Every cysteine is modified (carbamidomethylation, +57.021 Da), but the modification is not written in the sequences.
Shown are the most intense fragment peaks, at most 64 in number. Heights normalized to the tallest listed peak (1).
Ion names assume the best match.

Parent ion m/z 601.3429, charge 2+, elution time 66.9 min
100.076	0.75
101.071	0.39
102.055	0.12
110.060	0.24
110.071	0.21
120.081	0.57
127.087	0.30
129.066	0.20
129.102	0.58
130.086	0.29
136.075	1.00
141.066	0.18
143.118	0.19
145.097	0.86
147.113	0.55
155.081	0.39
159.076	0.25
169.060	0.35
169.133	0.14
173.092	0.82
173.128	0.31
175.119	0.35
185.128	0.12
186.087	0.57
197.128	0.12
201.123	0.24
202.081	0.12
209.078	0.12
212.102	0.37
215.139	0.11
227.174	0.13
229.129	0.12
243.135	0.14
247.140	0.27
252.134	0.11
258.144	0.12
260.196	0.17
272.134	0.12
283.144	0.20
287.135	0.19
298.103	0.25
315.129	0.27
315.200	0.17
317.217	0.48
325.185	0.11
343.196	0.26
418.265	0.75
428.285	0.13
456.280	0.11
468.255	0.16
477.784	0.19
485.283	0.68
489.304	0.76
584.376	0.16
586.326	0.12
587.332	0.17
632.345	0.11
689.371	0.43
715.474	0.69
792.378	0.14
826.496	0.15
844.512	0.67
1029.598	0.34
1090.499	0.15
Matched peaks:
147.113: y1
260.196: y2
317.217: y3
418.265: y4
489.304: y5
715.474: y7
844.512: y8
1029.598: y10
173.092: b2
129.102: y1-H2O
130.086: y1-NH3
584.376: y6-H2O
826.496: y8-H2O
477.784: y9-H2O++
155.081: b2-H2O
212.102: b3-H2O
145.097: a2
287.135: int(TGQ)
315.129: int(GQE)
343.196: int(LATG)
101.071: Imm-Q
102.055: Imm-E
Putative peptide: ATGQEILATGIK
Chance of being right: 0.99
Competing matches: nothing close
Modifications: none
Elemental formula: C52H92N14O18
Theoretical neutral mass: 1200.6714 Da
Mass error: -0.1 ppm
Termini: one end was not made by the enzyme
Order not fixed by the main ion series: A1-T2, G3-Q4

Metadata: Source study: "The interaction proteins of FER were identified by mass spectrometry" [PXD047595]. Sampled organism(s): Arabidopsis thaliana. Digested with trypsin. Run on Q Exactive Plus, fragmented with HCD.